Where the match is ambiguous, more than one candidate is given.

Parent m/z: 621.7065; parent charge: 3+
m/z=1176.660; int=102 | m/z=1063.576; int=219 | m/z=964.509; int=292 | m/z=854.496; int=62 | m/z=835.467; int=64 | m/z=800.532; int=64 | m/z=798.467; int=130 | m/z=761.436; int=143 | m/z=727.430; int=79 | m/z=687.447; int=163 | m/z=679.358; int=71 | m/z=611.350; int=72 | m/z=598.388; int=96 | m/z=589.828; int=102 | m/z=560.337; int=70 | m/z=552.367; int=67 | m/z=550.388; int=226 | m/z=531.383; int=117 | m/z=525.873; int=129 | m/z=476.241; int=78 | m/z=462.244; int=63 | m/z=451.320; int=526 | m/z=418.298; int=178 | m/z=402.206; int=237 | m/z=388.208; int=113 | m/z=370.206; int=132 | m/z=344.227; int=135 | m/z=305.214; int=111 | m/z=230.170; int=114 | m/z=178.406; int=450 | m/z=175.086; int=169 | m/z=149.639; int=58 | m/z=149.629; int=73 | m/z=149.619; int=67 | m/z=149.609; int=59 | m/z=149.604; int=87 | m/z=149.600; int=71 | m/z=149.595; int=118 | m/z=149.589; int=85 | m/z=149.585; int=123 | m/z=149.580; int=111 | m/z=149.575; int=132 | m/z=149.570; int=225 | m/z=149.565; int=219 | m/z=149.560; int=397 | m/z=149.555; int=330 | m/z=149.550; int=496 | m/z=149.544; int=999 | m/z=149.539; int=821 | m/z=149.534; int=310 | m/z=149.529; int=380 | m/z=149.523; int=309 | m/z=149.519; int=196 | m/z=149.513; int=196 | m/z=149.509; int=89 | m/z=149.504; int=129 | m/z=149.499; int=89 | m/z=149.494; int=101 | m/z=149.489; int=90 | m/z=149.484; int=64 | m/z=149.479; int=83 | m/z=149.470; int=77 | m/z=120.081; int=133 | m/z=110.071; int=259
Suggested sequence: [TMTpro]-ILSC[Carbamidomethyl]GEVIHVK[TMTpro] - 99%
Calculated mass: 1862.0945 Da
Intensity explained: 21%
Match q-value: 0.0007
Stretches of unproven order: S3-G5
Marked peaks:
  451.320 y1
  964.509 b6
  110.071 immonium H
  550.388 y2
  1063.576 b7
  418.298 b1
  687.447 y3
  344.227 y3(2+)
  531.383 b2
  305.214 intact tag
  1176.660 b8
  800.532 y4
  835.467 b5

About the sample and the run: This one is from Homo sapiens. Sample conditions: strain: HCT116; material: cell lysate; extract: soluble fraction after 48-58 °C heat gradient; multiplexed treatments: water control, O-acetyl-ADP-ribose, ADP-ribose, nicotinamide, NAD, AMP (1 mM each). The proteins were cleaved with trypsin. The mass spectrometer used was Orbitrap Fusion Lumos, with HCD as the fragmentation method.